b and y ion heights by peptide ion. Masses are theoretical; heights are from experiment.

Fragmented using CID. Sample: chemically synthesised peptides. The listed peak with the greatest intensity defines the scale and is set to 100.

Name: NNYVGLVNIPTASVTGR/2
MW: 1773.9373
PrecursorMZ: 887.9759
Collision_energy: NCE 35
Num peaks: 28
333.188 3 y3
392.156 15 b3
432.257 1 y4
491.225 7 b4
519.289 8 y5
548.246 2 b5
590.326 3 y6
642.867 2 y13^2+
661.330 8 b6
691.373 3 y7
692.401 2 y14^2+
760.399 11 b7
773.933 9 y15^2+
788.426 100 y8
830.954 2 y16^2+
874.442 5 b8
901.510 16 y9
987.526 41 b9
1015.553 52 y10
1114.621 57 y11
1185.626 6 b11
1227.706 6 y12
1256.663 4 b12
1284.727 33 y13
1343.695 1 b13
1383.795 11 y14
1442.764 2 b14
1543.812 2 b15

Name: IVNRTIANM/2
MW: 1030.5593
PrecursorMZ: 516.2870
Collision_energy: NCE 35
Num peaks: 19
150.058 4 y1
213.160 11 b2
264.101 21 y2
327.203 2 b3
335.138 21 y3
384.740 2 b7^2+
410.211 2 y7^2+
441.761 60 b8^2+
448.222 5 y4
459.745 100 y8^2+
483.304 18 b4
549.270 4 y5
584.352 6 b5
697.436 51 b6
705.371 5 y6
768.473 47 b7
819.414 38 y7
882.516 19 b8
918.483 2 y8

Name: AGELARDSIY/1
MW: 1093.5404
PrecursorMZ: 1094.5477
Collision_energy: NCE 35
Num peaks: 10
442.230 4 b5
598.331 21 b6
653.325 10 y5
713.358 63 b7
724.362 8 y6
800.390 30 b8
837.446 100 y7
913.474 42 b9
966.489 7 y8
1023.511 4 y9

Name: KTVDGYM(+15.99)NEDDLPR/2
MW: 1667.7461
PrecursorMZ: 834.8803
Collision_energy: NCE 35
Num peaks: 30
272.172 8 y2
329.218 2 b3
385.256 44 y3
406.186 1 b7^2+
444.245 46 b4
500.283 28 y4
501.267 5 b5
503.219 1 y8^2+
527.729 2 b9^2+
615.310 12 y5
642.756 1 b11^2+
664.330 5 b6
670.775 3 y11^2+
720.309 5 y12^2+
744.352 5 y6
747.824 2 b13^2+
770.833 12 y13^2+
811.365 4 b7
858.395 13 y7
925.408 1 b8
1005.431 13 y8
1054.451 5 b9
1168.494 7 y9
1169.478 25 b10
1225.515 100 y10
1284.505 38 b11
1340.542 14 y11
1397.589 8 b12
1439.611 8 y12
1540.658 8 y13

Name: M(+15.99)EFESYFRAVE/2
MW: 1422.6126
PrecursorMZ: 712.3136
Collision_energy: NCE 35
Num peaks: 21
247.129 3 y2
277.085 6 b2
318.166 2 y3
424.154 9 b3
474.267 11 y4
500.740 2 y8^2+
553.196 16 b4
574.275 13 y9^2+
589.253 100 b9^2+
621.336 16 y5
638.796 94 y10^2+
640.228 9 b5
784.399 11 y6
803.292 5 b6
871.431 15 y7
950.360 4 b7
1000.473 18 y8
1106.461 6 b8
1147.542 14 y9
1177.498 13 b9
1276.584 6 y10

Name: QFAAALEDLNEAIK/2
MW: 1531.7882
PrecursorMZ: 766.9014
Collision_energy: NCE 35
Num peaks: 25
276.134 5 b2
331.234 5 y3
347.171 11 b3
401.719 32 y7^2+
418.208 5 b4
460.277 8 y4
489.246 8 b5
574.320 21 y5
593.819 5 y11^2+
602.330 13 b6
629.338 3 y12^2+
687.404 13 y6
731.372 13 b7
802.430 47 y7
846.399 5 b8
931.473 100 y8
959.483 5 b9
1044.557 82 y9
1073.526 3 b10
1115.594 50 y10
1186.631 24 y11
1202.569 5 b11
1257.668 29 y12
1273.606 5 b12
1386.690 11 b13

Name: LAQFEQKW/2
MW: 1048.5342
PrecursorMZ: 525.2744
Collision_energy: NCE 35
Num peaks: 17
185.128 23 b2
205.097 63 y1
313.187 32 b3
333.192 36 y2
369.184 2 y5^2+
423.229 20 b7^2+
433.214 89 y6^2+
460.255 19 b4
461.251 35 y3
468.732 9 y7^2+
589.298 23 b5
590.293 43 y4
717.357 42 b6
737.362 100 y5
845.452 98 b7
865.420 53 y6
936.457 13 y7